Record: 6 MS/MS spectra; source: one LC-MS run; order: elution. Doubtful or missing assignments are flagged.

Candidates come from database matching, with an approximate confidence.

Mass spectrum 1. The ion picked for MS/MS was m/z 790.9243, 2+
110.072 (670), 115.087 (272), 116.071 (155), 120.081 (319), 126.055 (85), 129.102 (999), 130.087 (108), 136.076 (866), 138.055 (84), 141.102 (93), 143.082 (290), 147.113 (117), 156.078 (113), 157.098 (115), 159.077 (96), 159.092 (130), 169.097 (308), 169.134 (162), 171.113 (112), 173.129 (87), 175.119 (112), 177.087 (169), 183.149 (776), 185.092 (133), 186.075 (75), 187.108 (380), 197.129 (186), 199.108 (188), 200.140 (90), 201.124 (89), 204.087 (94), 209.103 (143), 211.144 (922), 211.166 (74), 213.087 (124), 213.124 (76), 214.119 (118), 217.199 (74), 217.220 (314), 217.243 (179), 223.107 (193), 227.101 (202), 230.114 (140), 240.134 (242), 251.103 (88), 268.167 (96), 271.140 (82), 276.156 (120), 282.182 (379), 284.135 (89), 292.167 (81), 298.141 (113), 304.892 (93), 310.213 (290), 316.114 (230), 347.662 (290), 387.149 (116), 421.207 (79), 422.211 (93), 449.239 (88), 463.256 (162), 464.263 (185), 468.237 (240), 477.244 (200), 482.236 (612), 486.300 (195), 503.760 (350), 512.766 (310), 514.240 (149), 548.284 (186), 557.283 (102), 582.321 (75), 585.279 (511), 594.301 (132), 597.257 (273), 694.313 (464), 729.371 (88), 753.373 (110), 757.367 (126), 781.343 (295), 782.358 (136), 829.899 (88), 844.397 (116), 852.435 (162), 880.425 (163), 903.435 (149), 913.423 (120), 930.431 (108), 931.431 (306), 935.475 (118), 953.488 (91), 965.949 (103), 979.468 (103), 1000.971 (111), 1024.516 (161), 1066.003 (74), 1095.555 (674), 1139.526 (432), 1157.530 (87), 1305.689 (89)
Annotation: 136.076 (Y immonium) | 1095.555 (b12) | 110.072 (H immonium) | 585.279 (b6) | 282.182 (int(API)) | 503.760 (b11-H2O^2) | 512.766 (b11^2) | 143.082 (b2) | 310.213 (int(PIV)) | 115.087 (a2) | 240.134 (int(APA)) | 468.237 (b10-H2O^2) | 477.244 (b10^2) | 486.300 (y5) | 548.284 (b12^2) | 177.087 (y2) | 852.435 (b9) | 1024.516 (b11) | 514.240 (b5) | 276.156 (y3) | 935.475 (b10-H2O) | 214.119 (b3) | 753.373 (b8) | 557.283 (a6) | 159.077 (y2-H2O) | 268.167 (int(PAV)) | 953.488 (b10) | 1305.689 (b14)
Peptide call: AAAYHAPAVTAAPIVSA
Conf.: near certain, 99%
Bond coverage: 11 of 16
Protein: Cuticle protein 16.5 (HERILL_LOCUS4026, A0A7R8UHP5)
Species: Hermetia illucens

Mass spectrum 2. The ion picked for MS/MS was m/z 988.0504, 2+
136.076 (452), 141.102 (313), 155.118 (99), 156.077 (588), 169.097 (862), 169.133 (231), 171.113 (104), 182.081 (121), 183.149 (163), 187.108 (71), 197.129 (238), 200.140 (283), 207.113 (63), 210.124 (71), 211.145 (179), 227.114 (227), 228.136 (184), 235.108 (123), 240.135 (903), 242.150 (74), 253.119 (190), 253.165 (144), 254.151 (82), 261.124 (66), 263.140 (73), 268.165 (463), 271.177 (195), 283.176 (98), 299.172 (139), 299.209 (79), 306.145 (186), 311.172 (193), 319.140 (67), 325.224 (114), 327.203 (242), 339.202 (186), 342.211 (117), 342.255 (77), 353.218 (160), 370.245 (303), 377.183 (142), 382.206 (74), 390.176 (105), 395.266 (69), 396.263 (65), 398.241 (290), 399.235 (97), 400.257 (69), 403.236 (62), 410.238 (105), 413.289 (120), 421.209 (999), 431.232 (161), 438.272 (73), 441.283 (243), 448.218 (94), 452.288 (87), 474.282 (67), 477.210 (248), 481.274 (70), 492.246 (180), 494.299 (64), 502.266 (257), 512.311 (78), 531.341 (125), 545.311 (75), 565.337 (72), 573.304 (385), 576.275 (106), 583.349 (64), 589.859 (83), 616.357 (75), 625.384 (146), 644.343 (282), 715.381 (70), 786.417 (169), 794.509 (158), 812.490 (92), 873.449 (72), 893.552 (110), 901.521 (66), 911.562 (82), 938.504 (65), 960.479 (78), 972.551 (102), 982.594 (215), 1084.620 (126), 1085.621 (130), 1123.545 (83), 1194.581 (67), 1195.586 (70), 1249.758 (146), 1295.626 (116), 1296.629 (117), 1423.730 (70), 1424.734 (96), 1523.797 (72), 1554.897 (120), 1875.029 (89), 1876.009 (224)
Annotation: 421.209 (y4) | 136.076 (Y immonium) | 982.594 (b10) | 253.119 (y2) | 306.145 (y3-H2O) | 492.246 (y5) | 625.384 (b13^2) | 1249.758 (b13) | 235.108 (y2-H2O) | 182.081 (y1) | 1554.897 (b16) | 893.552 (b9-H2O) | 812.490 (b8) | 589.859 (b12^2) | 911.562 (b9) | 512.311 (b5) | 565.337 (b6-H2O) | 494.299 (b5-H2O) | 583.349 (b6)
Peptide call: STPLLAKTVAPVAYAAPAAY
Conf.: near certain, 99%
Bond coverage: 11 of 19

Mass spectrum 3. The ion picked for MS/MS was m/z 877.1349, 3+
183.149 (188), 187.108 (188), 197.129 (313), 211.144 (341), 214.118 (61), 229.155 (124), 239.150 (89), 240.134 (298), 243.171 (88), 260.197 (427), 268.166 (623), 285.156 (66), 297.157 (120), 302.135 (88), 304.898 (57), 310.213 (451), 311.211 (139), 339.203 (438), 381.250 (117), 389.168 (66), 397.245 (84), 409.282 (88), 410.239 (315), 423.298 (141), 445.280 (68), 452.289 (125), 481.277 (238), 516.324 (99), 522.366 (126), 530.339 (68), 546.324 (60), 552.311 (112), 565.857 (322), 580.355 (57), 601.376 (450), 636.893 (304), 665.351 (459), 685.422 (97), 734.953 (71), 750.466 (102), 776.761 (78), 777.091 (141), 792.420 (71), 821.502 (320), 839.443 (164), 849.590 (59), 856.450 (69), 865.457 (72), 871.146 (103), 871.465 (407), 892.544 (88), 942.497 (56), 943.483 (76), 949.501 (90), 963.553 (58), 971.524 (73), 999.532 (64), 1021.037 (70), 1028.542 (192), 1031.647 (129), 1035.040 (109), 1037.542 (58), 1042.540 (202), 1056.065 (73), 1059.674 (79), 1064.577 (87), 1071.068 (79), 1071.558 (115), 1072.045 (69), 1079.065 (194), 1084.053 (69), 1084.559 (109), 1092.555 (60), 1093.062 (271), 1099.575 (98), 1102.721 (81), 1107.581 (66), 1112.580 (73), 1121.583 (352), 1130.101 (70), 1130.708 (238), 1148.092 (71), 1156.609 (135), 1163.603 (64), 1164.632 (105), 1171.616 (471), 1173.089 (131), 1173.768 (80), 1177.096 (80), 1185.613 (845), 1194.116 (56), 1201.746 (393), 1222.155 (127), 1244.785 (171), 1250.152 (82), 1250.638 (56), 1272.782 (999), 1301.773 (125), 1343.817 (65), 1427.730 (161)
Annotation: 1185.613 (b22^2) | 260.197 (y2) | 871.465 (precursor-NH3^3) | 1121.583 (b21^2) | 1093.062 (b20^2) | 1042.540 (b19^2) | 187.108 (b2) | 1427.730 (b13) | 777.091 (y21^3 13C) | 1222.155 (y22^2) | 1084.559 (b20-NH3^2) | 1164.632 (y21^2) | 949.501 (b18^2) | 302.135 (b3) | 243.171 (y2-NH3) | 1064.577 (y19^2) | 1177.096 (b22-NH3^2) | 776.761 (y21^3) | 1056.065 (y19-NH3^2) | 1112.580 (b21-H2O^2) | 792.420 (b14^2) | 1084.053 (b20-H2O^2) | 445.280 (y4) | 389.168 (b4) | 546.324 (y5)
Peptide call: SVDSLWGRLQGLDRVGTGWTGQKL
Conf.: near certain, 98%
Bond coverage: 11 of 23
Protein: Uncharacterized protein (HERILL_LOCUS4202, A0A7R8UHR0)
Species: Hermetia illucens

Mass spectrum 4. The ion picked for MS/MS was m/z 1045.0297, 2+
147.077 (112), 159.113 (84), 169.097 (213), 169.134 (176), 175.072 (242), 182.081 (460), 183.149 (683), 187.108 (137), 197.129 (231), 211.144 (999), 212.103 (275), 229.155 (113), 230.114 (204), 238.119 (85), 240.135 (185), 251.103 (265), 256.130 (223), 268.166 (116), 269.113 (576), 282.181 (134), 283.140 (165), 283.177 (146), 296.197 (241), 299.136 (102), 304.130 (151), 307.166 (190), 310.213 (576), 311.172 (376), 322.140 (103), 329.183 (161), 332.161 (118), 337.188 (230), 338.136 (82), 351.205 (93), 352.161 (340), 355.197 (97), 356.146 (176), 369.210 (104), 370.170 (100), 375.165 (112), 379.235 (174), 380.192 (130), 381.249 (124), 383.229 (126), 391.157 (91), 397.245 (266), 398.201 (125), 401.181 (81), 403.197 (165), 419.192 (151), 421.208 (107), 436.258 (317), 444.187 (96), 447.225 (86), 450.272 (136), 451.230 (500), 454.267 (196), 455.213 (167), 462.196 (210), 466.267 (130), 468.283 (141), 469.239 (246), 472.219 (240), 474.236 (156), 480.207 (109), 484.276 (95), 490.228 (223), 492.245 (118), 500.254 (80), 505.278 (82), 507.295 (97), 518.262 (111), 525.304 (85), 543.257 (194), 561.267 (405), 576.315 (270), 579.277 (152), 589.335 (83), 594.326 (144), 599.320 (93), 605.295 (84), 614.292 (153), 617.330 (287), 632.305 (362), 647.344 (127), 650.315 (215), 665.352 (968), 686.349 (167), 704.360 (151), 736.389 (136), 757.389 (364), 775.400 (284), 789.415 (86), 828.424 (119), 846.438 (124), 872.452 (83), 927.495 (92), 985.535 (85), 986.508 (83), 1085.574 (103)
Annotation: 665.352 (y6) | 269.113 (y2) | 310.213 (int(PIV)) | 182.081 (y1) | 561.267 (b6-H2O) | 311.172 (b4-H2O) | 632.305 (b7-H2O) | 617.330 (int(PVVSAY)) | 212.103 (b3-H2O) | 397.245 (int(PIVS)) | 251.103 (y2-H2O) | 296.197 (int(PVV)) | 256.130 (int(SAP)) | 650.315 (b7) | 230.114 (b3) | 454.267 (int(PVVSA)) | 356.146 (y3) | 455.213 (y4) | 329.183 (b4) | 474.236 (b5-H2O) | 579.277 (b6) | 304.130 (int(YSA-H2O)) | 419.192 (int(YSAP)) | 736.389 (y7) | 282.181 (int(API)) | 647.344 (y6-H2O) | 383.229 (int(PVVS)) | 381.249 (int(APIV)) | 846.438 (b9) | 828.424 (b9-H2O) | 492.245 (b5) | 268.166 (int(APV)) | 421.208 (int(ASVY)) | 322.140 (int(YSA)) | 355.197 (int(SAPV)) | 484.276 (int(PIVSS)) | 927.495 (b10-H2O) | 238.119 (int(SAP-H2O)) | 338.136 (y3-H2O)
Peptide call: AASVYSAPVVSAYSAPIVSSY
Conf.: near certain, 99%
Bond coverage: 12 of 20
Protein: Uncharacterized protein (HERILL_LOCUS4050, A0A7R8UHV2)
Species: Hermetia illucens

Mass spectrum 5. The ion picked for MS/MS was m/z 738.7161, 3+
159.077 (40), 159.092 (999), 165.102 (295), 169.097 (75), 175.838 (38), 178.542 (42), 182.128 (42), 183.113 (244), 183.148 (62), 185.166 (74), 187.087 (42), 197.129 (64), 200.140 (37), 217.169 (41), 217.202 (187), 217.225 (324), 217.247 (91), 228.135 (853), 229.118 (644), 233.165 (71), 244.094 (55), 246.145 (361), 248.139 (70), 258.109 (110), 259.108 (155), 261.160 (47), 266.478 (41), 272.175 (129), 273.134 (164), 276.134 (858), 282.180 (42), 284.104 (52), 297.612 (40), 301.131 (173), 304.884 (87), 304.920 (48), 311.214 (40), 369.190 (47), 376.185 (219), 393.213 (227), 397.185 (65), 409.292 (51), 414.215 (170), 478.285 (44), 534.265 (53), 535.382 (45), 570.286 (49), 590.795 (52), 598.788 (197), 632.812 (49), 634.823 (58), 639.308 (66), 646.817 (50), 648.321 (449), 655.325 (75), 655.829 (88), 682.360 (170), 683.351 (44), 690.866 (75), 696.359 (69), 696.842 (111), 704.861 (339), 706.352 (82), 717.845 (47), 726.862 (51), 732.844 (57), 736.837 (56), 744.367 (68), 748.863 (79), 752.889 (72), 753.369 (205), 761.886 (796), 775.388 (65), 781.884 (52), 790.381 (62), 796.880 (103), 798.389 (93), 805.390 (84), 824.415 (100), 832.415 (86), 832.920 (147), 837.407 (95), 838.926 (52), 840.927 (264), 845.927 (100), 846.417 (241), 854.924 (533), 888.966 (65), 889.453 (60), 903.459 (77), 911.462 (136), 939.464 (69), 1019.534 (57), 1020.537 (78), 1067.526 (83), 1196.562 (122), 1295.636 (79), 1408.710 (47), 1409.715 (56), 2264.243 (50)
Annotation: 159.092 (W immonium) | 276.134 (int(FQ)) | 228.135 (y2-H2O) | 761.886 (b13^2) | 229.118 (y2-NH3) | 854.924 (b14^2) | 648.321 (b11^2) | 246.145 (y2) | 704.861 (b12^2) | 846.417 (b14-NH3^2) | 393.213 (y3) | 376.185 (y3-NH3) | 753.369 (b13-NH3^2) | 598.788 (b10^2) | 301.131 (int(NW)) | 414.215 (int(LNW)) | 682.360 (b6) | 273.134 (int(NW-CO)) | 911.462 (b15^2) | 1196.562 (b10) | 258.109 (int(QE)) | 845.927 (b14-H2O^2) | 1067.526 (b9) | 1295.636 (b11) | 169.097 (b2) | 752.889 (b13-H2O^2) | 233.165 (int(IF-CO)) | 248.139 (int(FQ-CO)) | 696.359 (b12-NH3^2) | 939.464 (b8) | 639.308 (b11-H2O^2) | 1409.715 (b12 13C) | 244.094 (int(DQ)) | 534.265 (b9^2) | 1408.710 (b12) | 261.160 (int(IF))
Peptide call: APRNKDQEQEVLNWIFQV
Conf.: near certain, 99%
Bond coverage: 11 of 17
Protein: Calponin-homology (CH) domain-containing protein (HERILL_LOCUS1193, A0A7R8UBX7)
Species: Hermetia illucens

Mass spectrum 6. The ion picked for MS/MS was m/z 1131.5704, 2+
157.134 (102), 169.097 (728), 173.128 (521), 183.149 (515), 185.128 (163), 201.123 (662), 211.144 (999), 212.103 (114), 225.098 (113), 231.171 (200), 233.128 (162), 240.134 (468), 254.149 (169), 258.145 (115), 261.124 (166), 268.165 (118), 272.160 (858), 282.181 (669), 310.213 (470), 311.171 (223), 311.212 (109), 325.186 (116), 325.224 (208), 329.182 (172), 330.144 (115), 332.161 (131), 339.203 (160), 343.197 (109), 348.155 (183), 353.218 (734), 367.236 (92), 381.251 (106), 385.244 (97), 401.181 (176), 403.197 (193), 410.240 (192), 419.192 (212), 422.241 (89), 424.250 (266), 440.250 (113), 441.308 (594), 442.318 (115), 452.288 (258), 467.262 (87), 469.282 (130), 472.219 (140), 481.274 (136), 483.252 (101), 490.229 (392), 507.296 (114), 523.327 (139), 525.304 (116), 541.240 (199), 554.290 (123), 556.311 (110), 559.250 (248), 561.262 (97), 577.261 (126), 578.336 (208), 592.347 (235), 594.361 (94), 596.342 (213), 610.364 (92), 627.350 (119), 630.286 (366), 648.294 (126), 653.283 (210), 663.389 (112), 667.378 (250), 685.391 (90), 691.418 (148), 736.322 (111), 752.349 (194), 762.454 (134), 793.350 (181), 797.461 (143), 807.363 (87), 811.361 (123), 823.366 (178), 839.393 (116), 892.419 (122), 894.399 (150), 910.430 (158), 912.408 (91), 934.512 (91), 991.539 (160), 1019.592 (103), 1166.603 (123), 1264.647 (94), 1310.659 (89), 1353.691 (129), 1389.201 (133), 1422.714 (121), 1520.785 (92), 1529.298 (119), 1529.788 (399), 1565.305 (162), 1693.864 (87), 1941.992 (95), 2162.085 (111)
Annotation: 441.308 (y4) | 630.286 (b7-H2O) | 559.250 (b6-H2O) | 419.192 (b4) | 231.171 (y2) | 793.350 (b8-H2O) | 401.181 (b4-H2O) | 910.430 (b9) | 577.261 (b6) | 648.294 (b7) | 811.361 (b8) | 892.419 (b9-H2O)
Peptide call: SAPYSAAYVSPYAASYTAPLVL
Conf.: likely, 70%
Also possible: SAPYASAYVSPYAASYTAPLVL [long shot, 20%]
These differ by one swap of neighbours.

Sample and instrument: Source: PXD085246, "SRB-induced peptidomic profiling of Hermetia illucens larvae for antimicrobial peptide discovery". In terms of species, the sample is from Hermetia illucens. The study looks for antimicrobial peptides that black soldier fly larvae make when challenged with the sulfate-reducing bacterium Desulfovibrio vulgaris. Fifth-instar larvae injected with D. vulgaris were compared with untreated control larvae by peptidomics, and upregulated peptides were screened as antimicrobial candidates. Whole larvae collected 24 h after injection were ground in liquid nitrogen and lysed in 8 M urea with protease inhibitor, sonicated and centrifuged; peptides were collected by ultrafiltration and analysed by EASY-nLC 1200 nanoLC-MS/MS on a Q Exactive HF-X. Sample preparation did not include digestion with a protease. Fragmentation by HCD; spectra measured on Q Exactive HF-X.